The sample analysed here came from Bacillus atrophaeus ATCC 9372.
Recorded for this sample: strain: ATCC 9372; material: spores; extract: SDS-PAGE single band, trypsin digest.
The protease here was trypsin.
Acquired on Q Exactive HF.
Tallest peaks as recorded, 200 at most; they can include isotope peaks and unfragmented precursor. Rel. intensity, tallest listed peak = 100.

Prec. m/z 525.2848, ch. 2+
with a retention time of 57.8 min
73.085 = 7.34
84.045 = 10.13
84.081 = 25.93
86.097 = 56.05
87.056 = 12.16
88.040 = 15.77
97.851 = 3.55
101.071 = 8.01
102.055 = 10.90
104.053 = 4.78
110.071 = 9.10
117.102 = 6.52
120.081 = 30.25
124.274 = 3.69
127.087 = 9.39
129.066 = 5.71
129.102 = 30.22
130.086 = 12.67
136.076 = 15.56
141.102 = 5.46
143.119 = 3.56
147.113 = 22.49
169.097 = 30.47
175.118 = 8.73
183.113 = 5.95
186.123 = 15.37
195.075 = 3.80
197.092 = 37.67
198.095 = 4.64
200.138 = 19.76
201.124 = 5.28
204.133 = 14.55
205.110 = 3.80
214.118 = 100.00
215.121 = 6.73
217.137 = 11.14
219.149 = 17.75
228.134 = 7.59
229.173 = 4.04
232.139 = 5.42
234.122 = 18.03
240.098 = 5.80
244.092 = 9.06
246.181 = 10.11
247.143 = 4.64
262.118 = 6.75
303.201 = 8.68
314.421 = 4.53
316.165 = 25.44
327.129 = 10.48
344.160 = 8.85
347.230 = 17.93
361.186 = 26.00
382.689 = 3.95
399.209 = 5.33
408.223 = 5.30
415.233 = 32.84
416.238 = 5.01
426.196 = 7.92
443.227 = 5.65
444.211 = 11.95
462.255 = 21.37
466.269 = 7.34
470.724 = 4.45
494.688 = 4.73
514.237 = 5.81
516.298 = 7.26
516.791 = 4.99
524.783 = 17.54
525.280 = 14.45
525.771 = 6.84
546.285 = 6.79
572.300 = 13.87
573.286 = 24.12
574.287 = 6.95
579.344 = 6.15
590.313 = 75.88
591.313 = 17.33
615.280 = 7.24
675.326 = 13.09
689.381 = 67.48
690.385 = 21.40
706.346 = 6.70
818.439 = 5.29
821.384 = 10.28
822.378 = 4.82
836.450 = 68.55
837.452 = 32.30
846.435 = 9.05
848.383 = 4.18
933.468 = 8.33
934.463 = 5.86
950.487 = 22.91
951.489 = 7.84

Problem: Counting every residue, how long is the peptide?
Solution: The peptide has 9 residues.

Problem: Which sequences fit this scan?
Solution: VNFVQDTVK, probability 99%

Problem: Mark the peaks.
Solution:
84.045,imm. Q-NH3
84.081,imm. K-NH3
87.056,imm. N
88.040,imm. D
101.071,imm. Q
120.081,imm. F
129.102,y1-H2O
130.086,y1-NH3
147.113,y1
183.113,int TV-H2O
186.123,a2
197.092,b2-NH3
198.095,b2-NH3 13C
200.138,int VQ-CO
201.124,int TV
214.118,b2
215.121,b2 13C
219.149,int FV-CO
228.134,int VQ
234.122,int NF-CO
244.092,int QD
246.181,y2
247.143,int FV
262.118,int NF
344.160,b3-NH3
347.230,y3
361.186,b3
443.227,b4-NH3
444.211,int VQDT
462.255,y4
525.280,parent++
572.300,y5-H2O
573.286,y5-NH3
574.287,y5-NH3 13C
590.313,y5
591.313,y5 13C
689.381,y6
690.385,y6 13C
818.439,y7-H2O
836.450,y7
837.452,y7 13C
933.468,y8-NH3
934.463,y8-NH3 13C
950.487,y8
951.489,y8 13C

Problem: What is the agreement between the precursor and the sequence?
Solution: Taking 525.2849 as the calculated m/z, the error equals -0.3 ppm.

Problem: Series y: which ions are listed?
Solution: y1, y2, y3, y4, y5, y6, y7 and y8.